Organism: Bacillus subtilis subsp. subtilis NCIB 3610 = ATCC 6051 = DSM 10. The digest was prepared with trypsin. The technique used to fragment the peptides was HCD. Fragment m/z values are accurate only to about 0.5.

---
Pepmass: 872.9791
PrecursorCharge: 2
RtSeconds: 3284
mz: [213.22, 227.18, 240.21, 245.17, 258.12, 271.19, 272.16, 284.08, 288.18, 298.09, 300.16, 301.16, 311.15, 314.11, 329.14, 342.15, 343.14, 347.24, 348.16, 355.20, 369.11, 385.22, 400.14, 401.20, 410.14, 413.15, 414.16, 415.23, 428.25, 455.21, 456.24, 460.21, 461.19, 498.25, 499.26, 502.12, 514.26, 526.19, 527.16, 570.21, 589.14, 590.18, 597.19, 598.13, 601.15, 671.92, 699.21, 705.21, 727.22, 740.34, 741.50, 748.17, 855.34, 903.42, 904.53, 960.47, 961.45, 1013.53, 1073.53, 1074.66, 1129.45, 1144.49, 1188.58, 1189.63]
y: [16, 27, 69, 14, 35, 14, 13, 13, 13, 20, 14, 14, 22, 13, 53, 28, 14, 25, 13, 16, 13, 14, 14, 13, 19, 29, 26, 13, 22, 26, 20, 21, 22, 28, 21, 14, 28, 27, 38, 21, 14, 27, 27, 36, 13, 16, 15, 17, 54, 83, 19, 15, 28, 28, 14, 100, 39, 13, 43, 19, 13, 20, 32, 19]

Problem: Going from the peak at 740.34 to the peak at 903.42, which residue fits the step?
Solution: Gap of 163.08 observed, consistent with residue mass 163.06 for tyrosine (Y).

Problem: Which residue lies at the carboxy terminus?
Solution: Arginine, i.e. R.

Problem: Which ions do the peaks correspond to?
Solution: 288.18 -> y2 +LR; 401.20 -> y3 +I; 514.26 -> y4 +L; 740.34 -> y6 +PE; 903.42 -> y7 +Y; 960.47 -> y8 +G; 1073.53 -> y9 +I; 1188.58 -> y10 +D; 258.12 -> b3 +GTV; 329.14 -> b4 +A; 428.25 -> b5 +V; 311.15 -> b4-H2O; 410.14 -> b5-H2O; 400.14 -> a5; 741.50 -> y6 isotope; 904.53 -> y7 isotope; 961.45 -> y8 isotope; 1074.66 -> y9 isotope; 1189.63 -> y10 isotope

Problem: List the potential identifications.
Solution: GTVAVEDIGYPELILR (confidence 0.99)

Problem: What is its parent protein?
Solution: Glutathione-independent formaldehyde dehydrogenase (yycR, Q45604), residues 18 to 33.

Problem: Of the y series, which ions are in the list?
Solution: y2, y3, y4, y6, y7, y8, y9 and y10.